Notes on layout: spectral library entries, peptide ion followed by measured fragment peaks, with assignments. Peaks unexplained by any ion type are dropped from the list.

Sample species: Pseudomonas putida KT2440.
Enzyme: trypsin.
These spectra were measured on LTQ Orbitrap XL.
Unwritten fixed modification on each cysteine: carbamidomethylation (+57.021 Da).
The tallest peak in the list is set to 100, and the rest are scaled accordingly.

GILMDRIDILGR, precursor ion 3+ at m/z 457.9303
143.118  73 (a_2)
171.112  13 (b_2)
175.119  12 (y_1)
421.764  13 (y_7 2+)
479.276  15 (y_8 2+)
544.797  53 (y_9 2+)
573.332  1 (y_5)
601.338  100 (y_10 2+)
Assignment confidence: 0.99

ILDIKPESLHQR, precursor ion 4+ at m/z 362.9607
110.071  30 (immonium H)
173.128  27 (internal-SL-CO)
175.119  30 (y_1)
199.107  8 (internal-PE-CO)
199.180  31 (a_2)
201.123  48 (internal-SL)
220.621  9 (y_3 2+)
227.102  8 (internal-PE)
229.118  9 (internal-LD)
303.178  14 (y_2)
408.220  8 (y_10 3+)
433.727  100 (y_7 2+)
440.235  29 (y_3)
445.919  4 (y_11 3+)
497.774  32 (y_8 2+)
640.352  30 (y_5)
769.396  15 (y_6)
866.444  59 (y_7)
Assignment confidence: 0.99